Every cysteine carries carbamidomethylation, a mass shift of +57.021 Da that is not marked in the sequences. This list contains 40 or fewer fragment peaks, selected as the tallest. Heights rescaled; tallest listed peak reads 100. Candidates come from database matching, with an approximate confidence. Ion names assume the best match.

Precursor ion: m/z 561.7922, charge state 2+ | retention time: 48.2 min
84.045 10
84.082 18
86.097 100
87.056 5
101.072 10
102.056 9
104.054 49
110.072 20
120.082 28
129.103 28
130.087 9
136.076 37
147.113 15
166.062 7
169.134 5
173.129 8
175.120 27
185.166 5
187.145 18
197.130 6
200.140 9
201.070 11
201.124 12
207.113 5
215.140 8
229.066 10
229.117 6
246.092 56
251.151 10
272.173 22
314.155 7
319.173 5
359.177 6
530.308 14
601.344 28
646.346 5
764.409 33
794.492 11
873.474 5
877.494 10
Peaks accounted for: 175.120 y_1, 530.308 y_5, 601.344 y_6, 764.409 y_7, 877.494 y_8, 246.092 b_2, 359.177 b_3, 229.066 b_2-NH3, 86.097 immonium L/I, 87.056 immonium N, 104.054 immonium M, 136.076 immonium Y
Plausible peptides: {"MNIYAGNLAR": "99%"}
Formula: C48H79N15O14S
Calculated mass: 1121.5652 Da
Error: +4.2 ppm
Share of listed intensity explained: 54%

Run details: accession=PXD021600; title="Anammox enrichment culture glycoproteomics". Organisms in this study: Candidatus Kuenenia stuttgartensis and Candidatus Brocadia sapporoensis. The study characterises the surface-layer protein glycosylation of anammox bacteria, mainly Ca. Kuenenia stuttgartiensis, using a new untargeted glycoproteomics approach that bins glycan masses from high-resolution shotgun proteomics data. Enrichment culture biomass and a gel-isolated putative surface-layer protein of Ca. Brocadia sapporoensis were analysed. Conditions of this sample: material: enrichment culture biomass. Digestion protease: trypsin. Spectra from Q Exactive, fragmentation method HCD.